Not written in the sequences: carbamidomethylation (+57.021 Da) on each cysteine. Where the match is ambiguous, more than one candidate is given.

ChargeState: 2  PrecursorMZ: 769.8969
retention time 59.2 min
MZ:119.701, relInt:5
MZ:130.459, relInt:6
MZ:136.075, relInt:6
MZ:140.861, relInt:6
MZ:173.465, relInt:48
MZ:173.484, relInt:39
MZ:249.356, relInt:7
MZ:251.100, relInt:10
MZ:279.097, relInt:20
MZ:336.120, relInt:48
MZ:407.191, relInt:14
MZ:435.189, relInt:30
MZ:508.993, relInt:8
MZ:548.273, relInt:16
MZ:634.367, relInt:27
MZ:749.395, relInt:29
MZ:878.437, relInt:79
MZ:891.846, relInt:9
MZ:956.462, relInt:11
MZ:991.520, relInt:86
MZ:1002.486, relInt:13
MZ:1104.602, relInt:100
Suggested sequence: DYGVLIEDAGIAFR
Match confidence: very high
PTMs: none | Molecular formula: C70H107N17O22 | Precursor error: +1.0 ppm | Intensity explained: 75% | Protein match: thioredoxin-dependent peroxiredoxin (tpx1, B6K010) | Protein positions: 111-124 | Precursor neutral mass: 1537.779 Da | Stretches of unproven order: D1-Y2, A9-R14
Labelled peaks:
136.075 → imm. Y
251.100 → a2+
279.097 → b2+
336.120 → b3+
407.191 → a4+
435.189 → b4+
548.273 → b5+
634.367 → y6+
749.395 → y7+
878.437 → y8+
991.520 → y9+
1104.602 → y10+

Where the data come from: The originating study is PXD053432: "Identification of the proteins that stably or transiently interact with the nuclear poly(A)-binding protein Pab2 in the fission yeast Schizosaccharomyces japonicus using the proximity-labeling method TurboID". The sample was prepared from Schizosaccharomyces japonicus. Sample conditions: material: vegetative cells; genotype: Pab2-TurboID fusion; treatment: bait: Pab2-TurboID proximity labeling; extract: streptavidin enrichment of biotinylated proteins. Cleaved with trypsin. The mass spectrometer used was Orbitrap Fusion, with HCD as the fragmentation method.